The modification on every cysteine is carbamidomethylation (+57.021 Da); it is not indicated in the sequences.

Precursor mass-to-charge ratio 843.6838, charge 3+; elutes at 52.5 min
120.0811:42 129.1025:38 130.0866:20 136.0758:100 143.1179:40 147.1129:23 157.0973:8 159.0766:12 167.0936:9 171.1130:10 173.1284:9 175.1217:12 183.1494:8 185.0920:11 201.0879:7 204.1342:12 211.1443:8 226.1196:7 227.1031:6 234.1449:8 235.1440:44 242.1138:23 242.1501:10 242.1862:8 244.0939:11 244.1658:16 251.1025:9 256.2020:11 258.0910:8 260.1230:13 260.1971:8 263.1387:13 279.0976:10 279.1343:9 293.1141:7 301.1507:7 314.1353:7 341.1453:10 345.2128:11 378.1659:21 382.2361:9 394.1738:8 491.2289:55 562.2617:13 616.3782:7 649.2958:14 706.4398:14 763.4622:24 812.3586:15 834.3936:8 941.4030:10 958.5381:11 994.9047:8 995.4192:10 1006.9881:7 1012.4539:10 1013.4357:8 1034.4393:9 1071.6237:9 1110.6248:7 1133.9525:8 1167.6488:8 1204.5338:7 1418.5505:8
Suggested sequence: not identified

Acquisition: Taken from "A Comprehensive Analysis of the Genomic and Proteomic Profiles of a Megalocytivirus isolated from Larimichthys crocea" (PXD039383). In terms of species, the sample is from Megalocytivirus sp. Genome sequencing and label-free proteomics of a megalocytivirus strain isolated from large yellow croaker, aimed at cataloguing the viral proteins. One run analyses the supernatant of virus-infected MFF-1 cells and one analyses sucrose-gradient purified virions. Sample details: strain: FD201807; material: supernatant of virus-infected cells; genome: OQ475017. The peptides come from proteins digested with trypsin. Peptides were fragmented with HCD and the spectra were recorded on Q Exactive HF.